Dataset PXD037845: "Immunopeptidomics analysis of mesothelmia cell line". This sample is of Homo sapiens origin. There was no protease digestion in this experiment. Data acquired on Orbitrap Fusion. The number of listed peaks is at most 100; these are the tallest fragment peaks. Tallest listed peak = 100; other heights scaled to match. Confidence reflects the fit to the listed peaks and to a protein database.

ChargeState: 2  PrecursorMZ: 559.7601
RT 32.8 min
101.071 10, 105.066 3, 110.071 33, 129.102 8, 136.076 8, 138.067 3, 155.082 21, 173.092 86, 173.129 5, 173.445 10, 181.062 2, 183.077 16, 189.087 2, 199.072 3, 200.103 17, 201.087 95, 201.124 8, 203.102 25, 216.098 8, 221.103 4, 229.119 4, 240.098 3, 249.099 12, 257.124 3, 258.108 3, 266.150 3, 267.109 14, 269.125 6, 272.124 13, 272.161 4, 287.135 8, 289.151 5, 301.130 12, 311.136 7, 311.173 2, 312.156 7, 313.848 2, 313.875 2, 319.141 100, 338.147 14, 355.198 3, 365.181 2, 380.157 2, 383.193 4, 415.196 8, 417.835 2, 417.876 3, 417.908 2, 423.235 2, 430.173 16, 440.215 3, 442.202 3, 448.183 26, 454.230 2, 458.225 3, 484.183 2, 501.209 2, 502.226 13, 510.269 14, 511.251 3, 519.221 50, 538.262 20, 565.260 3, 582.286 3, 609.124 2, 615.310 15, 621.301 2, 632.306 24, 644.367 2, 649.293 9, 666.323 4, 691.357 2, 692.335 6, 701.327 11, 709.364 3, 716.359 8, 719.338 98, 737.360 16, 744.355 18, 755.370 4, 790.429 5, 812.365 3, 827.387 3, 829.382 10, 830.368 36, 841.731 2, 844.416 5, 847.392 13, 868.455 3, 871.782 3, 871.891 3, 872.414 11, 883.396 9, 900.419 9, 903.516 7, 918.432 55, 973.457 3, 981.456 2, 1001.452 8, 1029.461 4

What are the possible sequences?
AEAQSLAEHY - 99%

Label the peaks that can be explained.
319.141 y2, 448.183 y3, 519.221 y4, 632.306 y5, 719.338 y6, 847.392 y7, 918.432 y8, 201.087 b2, 272.124 b3, 301.130 y2-H2O, 430.173 y3-H2O, 501.209 y4-H2O, 701.327 y6-H2O, 829.382 y7-H2O, 830.368 y7-NH3, 415.196 y7-H2O++, 900.419 y8-H2O, 1029.461 y9-H2O, 183.077 b2-H2O, 582.286 b6-H2O, 173.092 a2, 173.129 internal-SL-CO, 200.103 internal-AQ, 201.124 internal-SL, 216.098 internal-QS, 249.099 internal-EH-H2O, 267.109 internal-EH, 269.125 internal-AQS-H2O, 272.161 internal-SLA, 287.135 internal-AQS, 338.147 internal-AEH, 101.071 immonium Q, 110.071 immonium H, 136.076 immonium Y

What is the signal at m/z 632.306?
The ion y5 gives the peak at m/z 632.306; it corresponds to the last 5 residues (LAEHY), charge 1+.

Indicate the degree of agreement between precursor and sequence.
Computed m/z 559.7593, giving +1.5 ppm error.

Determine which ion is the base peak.
At m/z 319.141: y2, corresponding to the last 2 residues (HY), charge 1+.

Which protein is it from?
Ras-related protein Rab-43 (RAB43, Q86YS6), residues 144 to 153.